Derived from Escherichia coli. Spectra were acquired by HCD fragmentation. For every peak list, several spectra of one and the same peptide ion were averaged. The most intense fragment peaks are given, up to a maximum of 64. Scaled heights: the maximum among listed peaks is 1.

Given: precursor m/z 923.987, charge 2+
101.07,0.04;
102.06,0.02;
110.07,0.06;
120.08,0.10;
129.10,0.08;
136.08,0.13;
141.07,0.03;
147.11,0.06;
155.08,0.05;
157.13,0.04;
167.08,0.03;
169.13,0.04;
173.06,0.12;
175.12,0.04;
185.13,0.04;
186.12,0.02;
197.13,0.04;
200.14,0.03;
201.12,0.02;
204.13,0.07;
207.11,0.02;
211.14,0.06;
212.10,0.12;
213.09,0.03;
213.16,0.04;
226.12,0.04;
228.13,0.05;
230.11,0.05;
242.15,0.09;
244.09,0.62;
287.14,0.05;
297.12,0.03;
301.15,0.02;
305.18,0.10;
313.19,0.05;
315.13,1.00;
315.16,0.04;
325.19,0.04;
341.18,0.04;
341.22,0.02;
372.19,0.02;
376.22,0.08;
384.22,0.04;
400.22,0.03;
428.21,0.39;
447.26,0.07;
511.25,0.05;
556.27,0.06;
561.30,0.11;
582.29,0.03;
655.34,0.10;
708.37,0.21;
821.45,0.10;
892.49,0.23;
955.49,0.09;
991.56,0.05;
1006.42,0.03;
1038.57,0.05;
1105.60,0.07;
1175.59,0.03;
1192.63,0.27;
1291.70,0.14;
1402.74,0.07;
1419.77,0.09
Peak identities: 315.13 b3, 244.09 b2, 428.21 b4, 1192.63 y12, 892.49 y9, 708.37 y7, 1291.70 y13, 212.10 internal ATG-H2O, 173.06 b1, 561.30 y6, 821.45 y8, 305.18 y3, 120.08 immonium F, 655.34 b6, 955.49 b9, 1419.77 y14, 242.15 internal IQ, 129.10 y1-H2O, 376.22 y4, 447.26 y5, 1402.74 y14-NH3, 204.13 y2, 1105.60 y11, 147.11 y1, 556.27 b5, 991.56 y10, 230.11 internal ATG, 287.14 a3, 228.13 internal QV, 313.19 internal AIQ, 157.13 internal AI-CO, 185.13 internal AI, 315.16 internal QVS, 384.22 internal AAIQ, 101.07 immonium Q, 400.22 a4, 200.14 internal QV-CO, 297.12 b3-H2O, 102.06 immonium E, 341.22 internal IQV, 186.12 y2-H2O, 372.19 internal SNVA, 301.15 internal VSN
Peptide: (+43.01)-EAAIQVSNVAIFNAATGK (0.99)
Chemical formula: C80H131N23O27 | Monoisotopic mass: 1845.9585 Da | Bond coverage: 17 of 17